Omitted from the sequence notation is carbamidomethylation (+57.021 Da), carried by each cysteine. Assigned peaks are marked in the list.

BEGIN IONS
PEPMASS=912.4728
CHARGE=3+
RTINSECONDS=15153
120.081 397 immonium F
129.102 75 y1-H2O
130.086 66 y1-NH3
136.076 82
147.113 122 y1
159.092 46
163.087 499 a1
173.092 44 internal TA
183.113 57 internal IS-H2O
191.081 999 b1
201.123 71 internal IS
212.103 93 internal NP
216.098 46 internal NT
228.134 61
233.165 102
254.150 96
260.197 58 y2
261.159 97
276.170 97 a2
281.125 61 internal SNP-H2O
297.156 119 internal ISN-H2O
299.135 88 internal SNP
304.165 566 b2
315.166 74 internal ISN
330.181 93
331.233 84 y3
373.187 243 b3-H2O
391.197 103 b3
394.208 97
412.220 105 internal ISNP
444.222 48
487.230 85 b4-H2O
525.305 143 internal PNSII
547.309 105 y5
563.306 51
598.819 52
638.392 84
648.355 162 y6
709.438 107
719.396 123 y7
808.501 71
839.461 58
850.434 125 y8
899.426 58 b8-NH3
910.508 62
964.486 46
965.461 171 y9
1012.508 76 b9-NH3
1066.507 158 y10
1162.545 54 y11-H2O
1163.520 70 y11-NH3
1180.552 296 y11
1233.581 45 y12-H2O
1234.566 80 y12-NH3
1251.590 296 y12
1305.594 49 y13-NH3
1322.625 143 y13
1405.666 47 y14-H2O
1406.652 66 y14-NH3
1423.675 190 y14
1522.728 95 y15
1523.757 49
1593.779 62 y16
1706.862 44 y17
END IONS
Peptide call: [+43.0058]-FISNPNSIILAVTAANTDMATSEALK - 0.99
Modified residues: carbamylation on the N-terminus; Backbone bonds with an ion: 19 of 25; Observed mass: 2734.397 Da; Order not fixed by the main ion series: N4-I9, S22-E23

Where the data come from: Organism(s): Homo sapiens. Experimental condition: material: cell line; strain: KURAMOCHI. The digesting enzyme was trypsin. Fragmentation method: HCD.